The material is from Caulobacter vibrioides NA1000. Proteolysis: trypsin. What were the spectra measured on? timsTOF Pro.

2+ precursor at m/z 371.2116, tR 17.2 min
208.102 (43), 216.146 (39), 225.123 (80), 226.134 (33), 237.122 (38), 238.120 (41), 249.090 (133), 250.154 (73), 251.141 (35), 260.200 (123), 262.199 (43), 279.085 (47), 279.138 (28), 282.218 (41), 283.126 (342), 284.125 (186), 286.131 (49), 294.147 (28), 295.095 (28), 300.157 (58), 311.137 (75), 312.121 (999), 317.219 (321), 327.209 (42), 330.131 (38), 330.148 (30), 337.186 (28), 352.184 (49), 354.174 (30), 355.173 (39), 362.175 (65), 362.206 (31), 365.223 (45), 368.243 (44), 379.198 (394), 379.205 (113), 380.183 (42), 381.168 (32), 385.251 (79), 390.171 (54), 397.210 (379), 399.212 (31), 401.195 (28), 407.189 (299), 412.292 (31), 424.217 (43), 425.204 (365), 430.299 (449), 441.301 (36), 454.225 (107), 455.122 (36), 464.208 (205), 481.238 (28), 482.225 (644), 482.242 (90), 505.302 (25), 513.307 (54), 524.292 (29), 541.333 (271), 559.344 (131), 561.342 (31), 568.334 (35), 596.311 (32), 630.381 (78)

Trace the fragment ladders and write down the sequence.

With m/z 371.2116 and charge 2+, the precursor has a neutral mass of 740.409 Da.

y series (read from the C-terminus; start 19.018, water plus a proton):
y2 260.200: +241.182 = a mass that would fit K + L/I
y3 317.219: +57.019 = G
y4 430.299: +113.080 = L/I
y5 559.344: +129.045 = E
y6 630.381: +71.037 = A
How far from the last y ion to MH+? 111.03 = an unread stretch

b ions read from the N-terminal end; the starting point is a proton (1.007):
b 312.121: +311.114 = an unread stretch
b 425.204: +113.083 = L/I
b 482.225: +57.021 = G
Final b -> MH+ less water: 241.18 = a mass that would fit K + L/I

That gives [111.03]AELG[241.182]; these steps do not settle the rest. Mass does not tell L from I, so L stands for either.

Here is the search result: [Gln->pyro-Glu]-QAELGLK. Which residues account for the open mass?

- [Gln->pyro-Glu]-Q: calculated 111.032, observed 111.03
- LK: calculated 241.179, observed 241.182
Its calculated mass is 740.407 Da, and the precursor gives 740.409.

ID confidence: 95%
Fragment matches: 260.200: y2; 284.125: a3; 295.095: b3-NH3; 300.157: int ELG; 312.121: b3; 317.219: y3; 362.206: precursor-H2O(2+); 397.210: a4; 407.189: b4-H2O; 412.292: y4-H2O; 425.204: b4; 430.299: y4; 464.208: b5-H2O; 482.225: b5; 541.333: y5-H2O; 559.344: y5; 630.381: y6